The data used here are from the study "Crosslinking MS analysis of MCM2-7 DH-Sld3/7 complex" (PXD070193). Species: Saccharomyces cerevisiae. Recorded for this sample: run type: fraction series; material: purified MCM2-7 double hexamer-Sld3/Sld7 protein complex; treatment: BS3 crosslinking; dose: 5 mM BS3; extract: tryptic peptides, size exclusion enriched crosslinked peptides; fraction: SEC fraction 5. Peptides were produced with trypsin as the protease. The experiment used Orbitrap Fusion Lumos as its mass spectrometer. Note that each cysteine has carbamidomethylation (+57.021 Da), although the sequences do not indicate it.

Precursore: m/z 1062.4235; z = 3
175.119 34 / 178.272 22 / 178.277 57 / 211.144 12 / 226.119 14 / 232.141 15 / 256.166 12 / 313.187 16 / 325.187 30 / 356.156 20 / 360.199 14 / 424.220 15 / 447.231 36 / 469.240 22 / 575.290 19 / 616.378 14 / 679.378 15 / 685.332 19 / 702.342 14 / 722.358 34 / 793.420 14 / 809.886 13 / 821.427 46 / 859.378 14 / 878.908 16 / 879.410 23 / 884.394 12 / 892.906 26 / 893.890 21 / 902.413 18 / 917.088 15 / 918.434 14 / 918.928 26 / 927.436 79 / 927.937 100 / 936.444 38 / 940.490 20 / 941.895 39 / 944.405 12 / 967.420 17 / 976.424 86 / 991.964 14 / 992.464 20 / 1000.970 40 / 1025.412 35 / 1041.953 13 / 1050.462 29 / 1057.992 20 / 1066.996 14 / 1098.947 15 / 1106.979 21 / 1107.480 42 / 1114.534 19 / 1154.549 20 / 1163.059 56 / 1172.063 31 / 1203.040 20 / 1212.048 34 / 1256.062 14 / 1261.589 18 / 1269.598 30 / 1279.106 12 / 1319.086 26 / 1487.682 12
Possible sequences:
#1 AAIGSS[Phospho]PLNFPS[Phospho]S[Phospho]SQRQNS[Phospho]DVFQSQGR 55%
#2 AAIGSS[Phospho]PLNFPS[Phospho]S[Phospho]S[Phospho]QRQNSDVFQSQGR 15%
#3 AAIGS[Phospho]SPLNFPS[Phospho]S[Phospho]SQRQNS[Phospho]DVFQSQGR 15%
Species: Saccharomyces cerevisiae; Observed mass: 3184.249 Da
Ion assignments under the best match:
175.119 34 (y1) / 178.272 22 (?) / 178.277 57 (?) / 211.144 12 (?) / 226.119 14 (?) / 232.141 15 (y2) / 256.166 12 (b3) / 313.187 16 (b4) / 325.187 30 (PLN internal) / 356.156 20 (?) / 360.199 14 (y3) / 424.220 15 (?) / 447.231 36 (y4) / 469.240 22 (b6-H3PO4) / 575.290 19 (y5) / 616.378 14 (?) / 679.378 15 (b8-H3PO4) / 685.332 19 (?) / 702.342 14 (y12-H3PO4(2+)) / 722.358 34 (y6) / 793.420 14 (b9-H3PO4) / 809.886 13 (y14-H3PO4(2+)) / 821.427 46 (y7) / 859.378 14 (?) / 878.908 16 (?) / 879.410 23 (?) / 884.394 12 (?) / 892.906 26 (?) / 893.890 21 (?) / 902.413 18 (?) / 917.088 15 (?) / 918.434 14 (?) / 918.928 26 (?) / 927.436 79 (?) / 927.937 100 (?) / 936.444 38 (?) / 940.490 20 (b10-H3PO4) / 941.895 39 (?) / 944.405 12 (?) / 967.420 17 (?) / 976.424 86 (?) / 991.964 14 (?) / 992.464 20 (?) / 1000.970 40 (?) / 1025.412 35 (y17-H3PO4(2+)) / 1041.953 13 (?) / 1050.462 29 (?) / 1057.992 20 (?) / 1066.996 14 (?) / 1098.947 15 (y18-H3PO4(2+)) / 1106.979 21 (?) / 1107.480 42 (?) / 1114.534 19 (?) / 1154.549 20 (?) / 1163.059 56 (?) / 1172.063 31 (?) / 1203.040 20 (?) / 1212.048 34 (?) / 1256.062 14 (?) / 1261.589 18 (?) / 1269.598 30 (?) / 1279.106 12 (?) / 1319.086 26 (?) / 1487.682 12 (?)